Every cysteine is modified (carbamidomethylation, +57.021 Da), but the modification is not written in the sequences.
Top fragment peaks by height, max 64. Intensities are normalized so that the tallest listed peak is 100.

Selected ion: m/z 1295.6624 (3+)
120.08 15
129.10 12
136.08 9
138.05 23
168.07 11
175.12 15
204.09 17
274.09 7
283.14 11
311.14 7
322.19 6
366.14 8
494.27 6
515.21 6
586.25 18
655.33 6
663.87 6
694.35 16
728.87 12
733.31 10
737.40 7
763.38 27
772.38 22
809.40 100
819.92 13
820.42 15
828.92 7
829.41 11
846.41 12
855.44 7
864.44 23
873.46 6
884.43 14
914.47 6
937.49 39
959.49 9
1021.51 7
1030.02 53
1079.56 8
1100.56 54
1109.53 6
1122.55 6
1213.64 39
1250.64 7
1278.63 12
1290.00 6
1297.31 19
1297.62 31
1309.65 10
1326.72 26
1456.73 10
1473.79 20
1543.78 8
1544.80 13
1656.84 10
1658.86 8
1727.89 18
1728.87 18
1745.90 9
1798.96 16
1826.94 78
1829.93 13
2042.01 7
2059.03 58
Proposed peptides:
1. FYSTQTRPQSLFSLAVPSESNAFLLYKPSMGVYR (confident)
Modified residues: none; Formula: C179H270N44O51S; Theoretical neutral mass: 3883.9607 Da; Mass error: +1.2 ppm; Species: Dicentrarchus labrax; Measured neutral mass: 3883.965 Da; Order not fixed by the main ion series: F1-Y2, S3-R7, P8-Q9, S10-L11, P17-E19, N21-A22, P28-M30, G31-Y33
Fragment ions:
120.08	Imm-F
136.08	Imm-Y
175.12	y(1)
283.14	a(2)
311.14	b(2)
494.27	y(4)
515.21	internal PSESN
586.25	internal PSESNA
655.33	b(11)(2+)
663.87	y(11)(2+)
728.87	b(12)(2+)
737.40	y(12)(2+)
763.38	b(13)-H2O(2+)
772.38	b(13)(2+)
809.40	y(7)
819.92	b(14)-H2O(2+)
820.42	b(14)-NH3(2+)
828.92	b(14)(2+)
855.44	b(15)-H2O(2+)
864.44	b(15)(2+)
873.46	y(15)(2+)
884.43	b(7)
937.49	y(8)
1021.51	y(18)-NH3(2+)
1030.02	y(18)(2+)
1079.56	y(19)(2+)
1100.56	y(9)
1109.53	b(9)
1213.64	y(10)
1290.00	precursor-NH3(3+)
1309.65	b(11)
1326.72	y(11)
1456.73	b(12)
1473.79	y(12)
1656.84	b(14)
1658.86	y(14)
1727.89	b(15)
1728.87	y(15)-NH3
1745.90	y(15)
1798.96	a(16)
1826.94	b(16)
2042.01	y(18)-NH3
2059.03	y(18)

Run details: In terms of species, the sample is from Dicentrarchus labrax. Recorded for this sample: material: blood serum. The proteins underwent trypsin digestion. Instrument of acquisition: Orbitrap Exploris 480.